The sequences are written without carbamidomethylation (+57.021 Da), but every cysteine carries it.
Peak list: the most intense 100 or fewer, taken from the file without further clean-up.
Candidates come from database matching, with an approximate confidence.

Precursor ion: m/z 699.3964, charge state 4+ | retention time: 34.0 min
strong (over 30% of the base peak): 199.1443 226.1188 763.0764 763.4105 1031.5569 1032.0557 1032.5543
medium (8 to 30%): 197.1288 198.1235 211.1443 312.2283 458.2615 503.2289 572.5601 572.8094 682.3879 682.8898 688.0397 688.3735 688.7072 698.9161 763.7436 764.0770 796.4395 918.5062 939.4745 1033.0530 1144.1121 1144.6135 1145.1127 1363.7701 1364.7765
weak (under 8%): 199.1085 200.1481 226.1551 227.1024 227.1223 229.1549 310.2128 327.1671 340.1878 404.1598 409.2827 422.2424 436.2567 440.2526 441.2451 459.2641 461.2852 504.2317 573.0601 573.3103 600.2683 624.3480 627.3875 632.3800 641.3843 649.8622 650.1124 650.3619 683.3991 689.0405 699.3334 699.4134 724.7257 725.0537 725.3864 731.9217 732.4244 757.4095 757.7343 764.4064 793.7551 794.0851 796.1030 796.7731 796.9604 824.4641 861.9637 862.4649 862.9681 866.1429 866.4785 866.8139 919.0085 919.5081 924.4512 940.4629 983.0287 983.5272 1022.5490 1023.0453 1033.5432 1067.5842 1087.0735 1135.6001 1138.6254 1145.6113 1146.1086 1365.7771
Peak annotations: y4 at 461.29 | y5 +Y at 624.35 | y7 +TV at 824.46 | y9 +KD at 1067.58 | y10 +A at 1138.63 | y12 +PK at 1363.77 | y12²⁺ at 682.39 | y13²⁺ +V at 731.92 | y14²⁺ +E at 796.44 | y15²⁺ +M at 861.96 | y16²⁺ +I at 918.51 | y17²⁺ +E at 983.03 | y18²⁺ +P at 1031.56 | y18³⁺ at 688.04 | y20²⁺ +PQ at 1144.11 | y20³⁺ at 763.08 | y21³⁺ +V at 796.10 | y23³⁺ +LP at 866.14 | y23⁴⁺ at 649.86 | b2 +VV at 199.14 | b3 +L at 312.23 | b4 +P at 409.28 | y18-H2O²⁺ at 1022.55 | y18-NH3²⁺ at 1023.05 | y19-NH3²⁺ at 1087.07 | y20-NH3²⁺ at 1135.60 | internal-PV at 197.13 | internal-PQ-CO at 198.12 | internal-PE-CO at 199.11 | internal-LP at 211.14 | internal-PQ at 226.12 | internal-PK at 226.16 | internal-PE at 227.10 | internal-VLP at 310.21 | internal-PEI at 340.19 | internal-PVPQ at 422.24 | internal-PEIME at 600.27 | b2 iso1 at 200.15 | internal-PQ iso1 at 227.12 | y23⁴⁺ iso1 at 650.11 | y23⁴⁺ iso2 at 650.36 | y12²⁺ iso1 at 682.89 | y18³⁺ iso1 at 688.37 | y18³⁺ iso2 at 688.71 | y18³⁺ iso3 at 689.04 | y13²⁺ iso1 at 732.42 | y20³⁺ iso1 at 763.41 | y20³⁺ iso2 at 763.74 | y20³⁺ iso3 at 764.08 | y15²⁺ iso1 at 862.46 | y15²⁺ iso2 at 862.97 | y23³⁺ iso1 at 866.48 | y23³⁺ iso2 at 866.81 | y16²⁺ iso1 at 919.01 | y16²⁺ iso2 at 919.51 | y17²⁺ iso1 at 983.53 | y18²⁺ iso1 at 1032.06 | y18²⁺ iso2 at 1032.55 | y18²⁺ iso3 at 1033.05 | y20²⁺ iso1 at 1144.61 | y20²⁺ iso2 at 1145.11 | y20²⁺ iso3 at 1145.61 | y12 iso1 at 1364.78 | y12 iso2 at 1365.78
Call: VVLPVPQPEIMEVPKAKDTVYTKGR
Probability: 99%
Not ruled out: nothing close
Molecular formula: C127H212N32O36S | Precursor mass error: +3.7 ppm | Matched intensity: 82% | Bond coverage: 16 of 24 | Measured neutral mass: 2793.556 Da

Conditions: Sample from Homo sapiens. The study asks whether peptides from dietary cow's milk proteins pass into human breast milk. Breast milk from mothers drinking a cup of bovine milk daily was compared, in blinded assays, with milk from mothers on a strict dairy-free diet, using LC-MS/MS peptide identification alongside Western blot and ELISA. Sample details: material: breast milk. The peptide ions were fragmented by HCD.